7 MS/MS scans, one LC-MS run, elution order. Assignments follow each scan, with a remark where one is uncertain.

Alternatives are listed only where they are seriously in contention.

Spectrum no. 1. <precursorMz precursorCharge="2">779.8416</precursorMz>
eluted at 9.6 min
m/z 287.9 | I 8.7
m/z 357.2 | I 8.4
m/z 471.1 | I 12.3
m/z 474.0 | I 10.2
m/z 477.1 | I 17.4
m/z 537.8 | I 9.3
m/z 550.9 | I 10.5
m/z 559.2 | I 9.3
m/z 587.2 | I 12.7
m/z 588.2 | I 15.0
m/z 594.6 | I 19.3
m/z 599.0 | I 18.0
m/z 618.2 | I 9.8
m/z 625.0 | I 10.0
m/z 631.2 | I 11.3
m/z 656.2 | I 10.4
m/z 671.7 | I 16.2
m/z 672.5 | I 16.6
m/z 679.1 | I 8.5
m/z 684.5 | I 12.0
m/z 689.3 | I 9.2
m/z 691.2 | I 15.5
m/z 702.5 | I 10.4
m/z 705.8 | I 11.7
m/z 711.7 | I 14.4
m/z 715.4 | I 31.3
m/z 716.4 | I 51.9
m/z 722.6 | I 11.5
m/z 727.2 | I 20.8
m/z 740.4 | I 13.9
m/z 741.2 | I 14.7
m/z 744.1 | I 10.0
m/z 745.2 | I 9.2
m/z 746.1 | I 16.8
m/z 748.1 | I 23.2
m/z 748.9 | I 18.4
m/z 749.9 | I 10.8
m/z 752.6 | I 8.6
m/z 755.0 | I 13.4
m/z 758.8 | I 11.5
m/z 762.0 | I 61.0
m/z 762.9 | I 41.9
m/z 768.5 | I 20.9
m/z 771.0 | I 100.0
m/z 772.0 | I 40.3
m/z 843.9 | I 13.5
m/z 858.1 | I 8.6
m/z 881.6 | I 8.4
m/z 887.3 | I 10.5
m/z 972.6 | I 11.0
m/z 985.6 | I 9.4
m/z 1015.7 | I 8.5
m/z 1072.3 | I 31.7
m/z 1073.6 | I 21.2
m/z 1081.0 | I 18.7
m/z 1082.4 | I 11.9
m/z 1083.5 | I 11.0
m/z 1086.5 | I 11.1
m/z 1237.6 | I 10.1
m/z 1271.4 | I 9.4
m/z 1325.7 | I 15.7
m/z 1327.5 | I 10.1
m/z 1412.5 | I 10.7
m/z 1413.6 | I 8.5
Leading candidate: MEEEVPGFYGESGK
How sure: 90%
Modified residues: none | Intensity explained: 19%
Interpreted peaks: 471.1 (y9²⁺), 477.1 (y5), 618.2 (b5), 715.4 (b6), 771.0 (p-H2O²⁺), 1082.4 (b9), 1412.5 (b13), 1413.6 (b13 13C)

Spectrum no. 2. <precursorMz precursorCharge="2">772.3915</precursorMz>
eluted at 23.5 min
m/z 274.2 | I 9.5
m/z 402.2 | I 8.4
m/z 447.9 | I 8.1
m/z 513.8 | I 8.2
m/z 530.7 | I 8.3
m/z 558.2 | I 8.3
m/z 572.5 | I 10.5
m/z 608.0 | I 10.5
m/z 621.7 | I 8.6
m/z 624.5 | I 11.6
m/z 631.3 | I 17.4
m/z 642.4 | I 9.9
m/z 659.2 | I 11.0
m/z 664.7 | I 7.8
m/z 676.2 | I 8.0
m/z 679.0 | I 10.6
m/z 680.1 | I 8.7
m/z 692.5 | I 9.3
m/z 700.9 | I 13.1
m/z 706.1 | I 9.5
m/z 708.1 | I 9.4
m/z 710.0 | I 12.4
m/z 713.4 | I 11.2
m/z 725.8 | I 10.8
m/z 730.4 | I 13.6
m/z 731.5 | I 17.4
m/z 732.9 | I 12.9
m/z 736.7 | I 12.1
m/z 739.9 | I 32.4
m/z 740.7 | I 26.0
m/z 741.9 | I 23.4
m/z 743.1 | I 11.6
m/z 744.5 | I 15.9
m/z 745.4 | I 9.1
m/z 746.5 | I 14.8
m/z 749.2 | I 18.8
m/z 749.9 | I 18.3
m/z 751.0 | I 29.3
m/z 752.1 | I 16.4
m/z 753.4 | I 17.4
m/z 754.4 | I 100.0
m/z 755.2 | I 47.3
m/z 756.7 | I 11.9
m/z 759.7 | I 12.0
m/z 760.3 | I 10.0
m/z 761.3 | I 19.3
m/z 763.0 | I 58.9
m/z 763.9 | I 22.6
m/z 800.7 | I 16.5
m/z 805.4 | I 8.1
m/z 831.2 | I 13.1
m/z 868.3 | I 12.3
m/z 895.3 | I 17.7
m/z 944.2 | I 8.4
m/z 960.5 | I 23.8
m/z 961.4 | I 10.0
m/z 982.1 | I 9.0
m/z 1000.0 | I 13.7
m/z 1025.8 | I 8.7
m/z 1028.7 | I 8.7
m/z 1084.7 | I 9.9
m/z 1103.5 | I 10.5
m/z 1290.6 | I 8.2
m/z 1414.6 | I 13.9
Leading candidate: GPVTTQETVDNQVR
How sure: 99%
Modified residues: none | Intensity explained: 18%
Interpreted peaks: 274.2 (y2), 402.2 (y3), 631.3 (y5), 713.4 (b7), 730.4 (y6), 763.0 (p-H2O²⁺), 831.2 (y7), 960.5 (y8), 961.4 (y8 13C), 1028.7 (b10), 1290.6 (y11)

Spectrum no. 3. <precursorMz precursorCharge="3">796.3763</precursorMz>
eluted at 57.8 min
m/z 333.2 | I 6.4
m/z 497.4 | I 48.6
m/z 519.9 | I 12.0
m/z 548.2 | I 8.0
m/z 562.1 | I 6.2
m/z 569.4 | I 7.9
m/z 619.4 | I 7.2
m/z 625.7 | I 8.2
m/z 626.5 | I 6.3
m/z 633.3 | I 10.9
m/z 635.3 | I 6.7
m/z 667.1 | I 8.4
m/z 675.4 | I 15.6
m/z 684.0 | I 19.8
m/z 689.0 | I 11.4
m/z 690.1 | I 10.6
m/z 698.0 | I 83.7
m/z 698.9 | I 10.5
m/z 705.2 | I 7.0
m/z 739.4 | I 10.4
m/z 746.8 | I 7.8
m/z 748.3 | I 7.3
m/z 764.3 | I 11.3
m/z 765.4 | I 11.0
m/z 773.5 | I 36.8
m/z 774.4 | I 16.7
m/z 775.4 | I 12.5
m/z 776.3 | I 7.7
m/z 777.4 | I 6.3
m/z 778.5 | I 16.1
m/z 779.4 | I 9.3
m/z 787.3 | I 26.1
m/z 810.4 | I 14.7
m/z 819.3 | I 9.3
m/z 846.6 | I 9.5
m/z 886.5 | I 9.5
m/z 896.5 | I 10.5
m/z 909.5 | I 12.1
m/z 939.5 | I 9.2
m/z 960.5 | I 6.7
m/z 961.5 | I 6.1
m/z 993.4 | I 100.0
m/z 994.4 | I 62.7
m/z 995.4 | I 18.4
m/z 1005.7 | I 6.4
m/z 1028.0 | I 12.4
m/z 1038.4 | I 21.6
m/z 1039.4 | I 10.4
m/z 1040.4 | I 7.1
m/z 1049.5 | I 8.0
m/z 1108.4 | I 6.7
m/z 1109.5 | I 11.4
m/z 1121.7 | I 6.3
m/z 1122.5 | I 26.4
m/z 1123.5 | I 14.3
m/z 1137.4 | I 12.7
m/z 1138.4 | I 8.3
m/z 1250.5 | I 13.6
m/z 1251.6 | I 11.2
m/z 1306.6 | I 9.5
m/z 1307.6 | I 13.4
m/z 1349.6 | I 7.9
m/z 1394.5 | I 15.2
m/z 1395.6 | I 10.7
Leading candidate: NPGPESPTEEVQNFLQSGSVDR
How sure: 60%
Interpreted peaks: 569.4 (b11²⁺), 625.7 (y11²⁺), 633.3 (b12²⁺), 675.4 (y12²⁺), 748.3 (y7), 764.3 (b14²⁺), 1038.4 (b10), 1039.4 (b10 13C), 1049.5 (b20²⁺), 1122.5 (y10), 1123.5 (y10 13C), 1137.4 (b11), 1138.4 (b11 13C), 1250.5 (y11), 1251.6 (y11 13C), 1349.6 (y12)

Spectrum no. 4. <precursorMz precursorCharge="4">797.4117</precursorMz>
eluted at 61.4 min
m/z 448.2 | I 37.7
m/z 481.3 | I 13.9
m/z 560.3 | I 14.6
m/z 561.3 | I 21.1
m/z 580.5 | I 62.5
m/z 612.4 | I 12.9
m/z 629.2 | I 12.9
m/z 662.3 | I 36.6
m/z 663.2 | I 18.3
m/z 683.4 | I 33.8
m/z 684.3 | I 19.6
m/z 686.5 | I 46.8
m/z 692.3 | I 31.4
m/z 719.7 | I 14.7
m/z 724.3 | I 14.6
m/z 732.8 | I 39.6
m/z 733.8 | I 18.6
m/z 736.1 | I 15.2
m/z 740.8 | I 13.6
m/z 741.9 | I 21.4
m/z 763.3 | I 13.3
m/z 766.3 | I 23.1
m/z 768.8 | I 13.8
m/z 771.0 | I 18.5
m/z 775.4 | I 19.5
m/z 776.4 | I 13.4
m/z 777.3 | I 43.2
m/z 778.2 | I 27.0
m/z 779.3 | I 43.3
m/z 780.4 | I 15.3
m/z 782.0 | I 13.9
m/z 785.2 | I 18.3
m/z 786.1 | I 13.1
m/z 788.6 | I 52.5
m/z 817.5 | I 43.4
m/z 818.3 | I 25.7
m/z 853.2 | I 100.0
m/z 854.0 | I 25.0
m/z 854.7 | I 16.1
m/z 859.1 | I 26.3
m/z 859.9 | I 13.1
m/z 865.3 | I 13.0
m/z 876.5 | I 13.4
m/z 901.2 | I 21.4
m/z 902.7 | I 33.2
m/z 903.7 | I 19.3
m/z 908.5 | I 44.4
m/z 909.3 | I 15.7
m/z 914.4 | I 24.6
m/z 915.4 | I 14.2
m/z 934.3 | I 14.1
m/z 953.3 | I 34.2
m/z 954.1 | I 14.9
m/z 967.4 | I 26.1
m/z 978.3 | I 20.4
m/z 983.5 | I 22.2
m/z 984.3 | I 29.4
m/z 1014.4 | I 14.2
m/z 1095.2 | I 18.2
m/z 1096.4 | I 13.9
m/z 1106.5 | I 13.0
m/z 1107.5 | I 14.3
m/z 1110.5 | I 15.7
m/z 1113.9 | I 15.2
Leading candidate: THIQDNHDGTYTVAYVPDVPGRYTILIK
How sure: 90%
Modified residues: none | Intensity explained: 34%
Interpreted peaks: 481.3 (b8²⁺), 560.3 (b10²⁺), 580.5 (y10²⁺), 686.5 (y12²⁺), 692.3 (b12²⁺ or b6-NH3), 777.3 (b14²⁺), 817.5 (y14²⁺), 853.2 (y15²⁺), 859.1 (b15²⁺), 902.7 (y16²⁺), 908.5 (b16²⁺), 953.3 (y17²⁺), 1014.4 (b18²⁺ or b27³⁺), 1113.9 (y20²⁺)

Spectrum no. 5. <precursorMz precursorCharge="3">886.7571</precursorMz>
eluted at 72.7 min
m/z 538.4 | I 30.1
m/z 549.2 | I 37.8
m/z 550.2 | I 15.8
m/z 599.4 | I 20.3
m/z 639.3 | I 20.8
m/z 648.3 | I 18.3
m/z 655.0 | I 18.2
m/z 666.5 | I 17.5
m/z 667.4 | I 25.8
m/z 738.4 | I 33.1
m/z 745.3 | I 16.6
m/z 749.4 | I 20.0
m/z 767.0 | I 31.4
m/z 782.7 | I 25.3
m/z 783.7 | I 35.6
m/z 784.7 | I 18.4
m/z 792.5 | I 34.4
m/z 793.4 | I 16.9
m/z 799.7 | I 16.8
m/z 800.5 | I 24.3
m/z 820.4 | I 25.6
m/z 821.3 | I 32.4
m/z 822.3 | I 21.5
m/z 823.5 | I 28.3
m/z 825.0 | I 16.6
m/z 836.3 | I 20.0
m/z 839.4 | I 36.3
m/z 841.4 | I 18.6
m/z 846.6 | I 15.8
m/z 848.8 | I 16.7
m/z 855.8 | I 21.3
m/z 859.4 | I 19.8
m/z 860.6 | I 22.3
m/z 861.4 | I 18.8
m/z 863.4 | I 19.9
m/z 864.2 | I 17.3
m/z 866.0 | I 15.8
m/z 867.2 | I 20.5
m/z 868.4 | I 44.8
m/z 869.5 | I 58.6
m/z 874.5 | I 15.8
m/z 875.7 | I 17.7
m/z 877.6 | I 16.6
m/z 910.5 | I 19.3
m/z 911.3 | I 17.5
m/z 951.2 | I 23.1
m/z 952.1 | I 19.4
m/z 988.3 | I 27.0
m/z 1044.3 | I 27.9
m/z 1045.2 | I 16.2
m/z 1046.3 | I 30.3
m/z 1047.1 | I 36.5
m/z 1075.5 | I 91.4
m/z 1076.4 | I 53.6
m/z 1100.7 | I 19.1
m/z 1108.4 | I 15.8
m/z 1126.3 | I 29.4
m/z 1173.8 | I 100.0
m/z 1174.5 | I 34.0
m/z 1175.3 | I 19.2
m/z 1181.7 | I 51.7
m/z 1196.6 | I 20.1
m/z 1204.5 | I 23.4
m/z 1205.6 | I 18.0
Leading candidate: SQM[+15.9949]EFSISSLSIQEPSAATVTSDAR
How sure: 99%
Modified residues: oxidation on M3 | Intensity explained: 36%
Interpreted peaks: 538.4 (y11²⁺), 549.2 (y5), 550.2 (y5 13C), 639.3 (b5), 648.3 (y6), 749.4 (y7), 767.0 (y15²⁺), 792.5 (b14²⁺), 820.4 (y8), 821.3 (b7-H2O), 822.3 (b7-H2O 13C), 823.5 (y16²⁺), 839.4 (b7), 867.2 (y17²⁺), 910.5 (y18²⁺), 1075.5 (y11), 1076.4 (y11 13C), 1108.4 (b10-H2O), 1126.3 (b10), 1204.5 (y12), 1205.6 (y12 13C)

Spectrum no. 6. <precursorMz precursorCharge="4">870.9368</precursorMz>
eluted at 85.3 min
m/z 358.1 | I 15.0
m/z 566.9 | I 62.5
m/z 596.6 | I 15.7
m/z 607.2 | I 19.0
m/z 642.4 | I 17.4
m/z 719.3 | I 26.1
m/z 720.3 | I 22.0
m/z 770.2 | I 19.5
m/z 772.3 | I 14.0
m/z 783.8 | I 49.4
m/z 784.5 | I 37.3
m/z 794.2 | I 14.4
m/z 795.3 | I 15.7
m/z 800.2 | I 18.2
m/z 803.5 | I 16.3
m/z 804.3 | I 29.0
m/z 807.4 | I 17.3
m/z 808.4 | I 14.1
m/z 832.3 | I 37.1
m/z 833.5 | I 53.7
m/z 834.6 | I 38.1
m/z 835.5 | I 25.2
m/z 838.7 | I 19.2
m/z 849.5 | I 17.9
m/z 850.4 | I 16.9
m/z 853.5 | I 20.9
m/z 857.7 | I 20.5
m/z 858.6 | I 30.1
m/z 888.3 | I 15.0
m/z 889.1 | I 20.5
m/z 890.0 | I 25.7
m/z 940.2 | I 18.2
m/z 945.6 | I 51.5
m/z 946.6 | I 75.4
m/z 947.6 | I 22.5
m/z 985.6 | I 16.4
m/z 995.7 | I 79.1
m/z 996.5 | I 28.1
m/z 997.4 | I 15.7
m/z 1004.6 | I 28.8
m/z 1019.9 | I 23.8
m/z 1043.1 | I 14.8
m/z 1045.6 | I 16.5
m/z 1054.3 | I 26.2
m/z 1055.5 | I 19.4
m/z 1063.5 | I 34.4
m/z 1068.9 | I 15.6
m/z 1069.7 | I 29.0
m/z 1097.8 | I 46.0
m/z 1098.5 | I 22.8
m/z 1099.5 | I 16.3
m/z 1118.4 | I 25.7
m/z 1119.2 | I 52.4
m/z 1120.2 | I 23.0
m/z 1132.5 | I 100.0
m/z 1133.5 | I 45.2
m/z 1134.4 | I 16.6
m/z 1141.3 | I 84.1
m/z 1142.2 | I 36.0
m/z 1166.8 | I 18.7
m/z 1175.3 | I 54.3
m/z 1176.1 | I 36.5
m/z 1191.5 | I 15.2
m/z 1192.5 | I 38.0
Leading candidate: VSTASLTSVDPSGHVIDLVNDQLPDISISEEDK
How sure: 90%
Modified residues: none | Intensity explained: 20%
Interpreted peaks: 566.9 (y10²⁺), 607.2 (y5), 642.4 (b7-H2O), 807.4 (y7), 940.2 (b19²⁺), 1045.6 (b21-H2O²⁺), 1118.4 (b22²⁺), 1132.5 (y10), 1133.5 (y10 13C), 1175.3 (b23²⁺)

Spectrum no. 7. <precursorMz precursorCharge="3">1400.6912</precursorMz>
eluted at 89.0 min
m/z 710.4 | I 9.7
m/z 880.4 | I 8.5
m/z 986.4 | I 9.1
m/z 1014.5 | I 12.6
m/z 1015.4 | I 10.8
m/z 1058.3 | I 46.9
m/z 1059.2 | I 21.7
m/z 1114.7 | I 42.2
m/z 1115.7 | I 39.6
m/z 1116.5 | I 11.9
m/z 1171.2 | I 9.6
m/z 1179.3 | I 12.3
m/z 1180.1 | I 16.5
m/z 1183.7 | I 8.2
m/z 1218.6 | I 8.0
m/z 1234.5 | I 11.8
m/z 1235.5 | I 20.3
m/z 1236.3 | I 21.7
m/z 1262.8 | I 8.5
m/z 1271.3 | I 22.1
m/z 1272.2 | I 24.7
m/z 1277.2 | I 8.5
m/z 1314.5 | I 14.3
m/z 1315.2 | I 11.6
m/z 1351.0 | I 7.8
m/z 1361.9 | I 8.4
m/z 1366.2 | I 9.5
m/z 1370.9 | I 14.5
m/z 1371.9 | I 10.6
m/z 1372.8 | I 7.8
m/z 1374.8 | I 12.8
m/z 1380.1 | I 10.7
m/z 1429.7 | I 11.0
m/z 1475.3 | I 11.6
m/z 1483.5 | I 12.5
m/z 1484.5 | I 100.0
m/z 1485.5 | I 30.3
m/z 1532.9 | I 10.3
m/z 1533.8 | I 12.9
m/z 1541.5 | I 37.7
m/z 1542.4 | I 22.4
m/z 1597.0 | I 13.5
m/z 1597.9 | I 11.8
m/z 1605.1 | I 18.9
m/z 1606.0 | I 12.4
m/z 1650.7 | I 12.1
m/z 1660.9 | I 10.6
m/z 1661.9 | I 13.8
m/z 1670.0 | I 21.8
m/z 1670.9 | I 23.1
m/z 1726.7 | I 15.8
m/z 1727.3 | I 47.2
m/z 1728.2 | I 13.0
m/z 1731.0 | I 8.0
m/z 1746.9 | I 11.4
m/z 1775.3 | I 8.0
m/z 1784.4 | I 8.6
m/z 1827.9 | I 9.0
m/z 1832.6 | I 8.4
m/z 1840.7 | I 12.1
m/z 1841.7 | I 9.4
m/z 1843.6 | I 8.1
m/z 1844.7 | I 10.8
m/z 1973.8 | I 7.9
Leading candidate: IFLM[+15.9949]DLNEQNPEAQALEISGGLDQESLNPHGISTFIDK
How sure: 90%
Modified residues: oxidation on M4 | Intensity explained: 25%
Interpreted peaks: 710.4 (y6), 880.4 (y8), 1014.5 (y19²⁺), 1058.3 (y20²⁺), 1114.7 (y10 or y21²⁺), 1179.3 (y22²⁺), 1234.5 (b10), 1235.5 (y23²⁺), 1271.3 (y24²⁺), 1361.9 (y26-H2O²⁺), 1370.9 (y26²⁺), 1605.1 (y30²⁺), 1726.7 (y32²⁺), 1731.0 (b15), 1840.7 (y34²⁺)

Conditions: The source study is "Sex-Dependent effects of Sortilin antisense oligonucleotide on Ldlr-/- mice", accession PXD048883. The sample originates from Mus musculus. The sample: material: aortic arch; genotype: Ldlr knockout; medium: high-fat diet; time: 15 weeks of treatment; treatment: control antisense oligonucleotide (ASO-CT). Protease for the digest: trypsin. Instrument: Orbitrap Fusion Lumos, CID. Fragment m/z values are accurate only to about 0.5.